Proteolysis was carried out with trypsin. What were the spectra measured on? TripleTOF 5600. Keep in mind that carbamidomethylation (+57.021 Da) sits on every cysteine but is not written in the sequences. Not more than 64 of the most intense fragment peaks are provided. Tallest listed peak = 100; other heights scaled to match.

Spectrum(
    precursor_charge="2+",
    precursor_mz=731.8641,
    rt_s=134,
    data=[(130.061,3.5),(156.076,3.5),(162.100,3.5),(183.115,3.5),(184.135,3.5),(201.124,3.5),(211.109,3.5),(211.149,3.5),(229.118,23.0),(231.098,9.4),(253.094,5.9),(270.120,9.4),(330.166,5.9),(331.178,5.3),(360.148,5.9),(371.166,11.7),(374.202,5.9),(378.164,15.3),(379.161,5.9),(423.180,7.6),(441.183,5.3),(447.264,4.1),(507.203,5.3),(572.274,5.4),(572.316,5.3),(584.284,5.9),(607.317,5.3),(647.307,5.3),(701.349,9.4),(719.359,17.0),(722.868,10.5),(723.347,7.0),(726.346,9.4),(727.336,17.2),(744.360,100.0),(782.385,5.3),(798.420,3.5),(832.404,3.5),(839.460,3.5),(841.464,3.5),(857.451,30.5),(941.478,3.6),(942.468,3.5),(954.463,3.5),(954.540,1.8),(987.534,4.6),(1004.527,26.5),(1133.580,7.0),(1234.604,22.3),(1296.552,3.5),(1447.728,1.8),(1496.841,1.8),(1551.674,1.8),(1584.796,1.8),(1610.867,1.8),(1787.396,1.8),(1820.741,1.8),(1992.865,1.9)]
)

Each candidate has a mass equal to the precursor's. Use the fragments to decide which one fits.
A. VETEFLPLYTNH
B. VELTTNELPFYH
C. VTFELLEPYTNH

Candidate A, VETEFLPLYTNH. A count of matched b and y ions gives 12 for A, 3 for B and 4 for C.

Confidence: high
Matched peaks: 156.08 = y(1); 201.12 = a(2); 211.11 = b(2)-H2O; 229.12 = b(2); 231.10 = internal-ET; 253.09 = y(2)-NH3; 270.12 = y(2); 330.17 = b(3); 371.17 = y(3); 378.16 = internal-TEF; 379.16 = internal-YTN; 647.31 = y(5); 701.35 = b(6)-H2O; 719.36 = b(6); 722.87 = prec-H2O^2; 723.35 = prec-NH3^2; 726.35 = y(6)-H2O; 727.34 = y(6)-NH3; 744.36 = y(6); 857.45 = y(7); 1004.53 = y(8); 1133.58 = y(9); 1234.60 = y(10)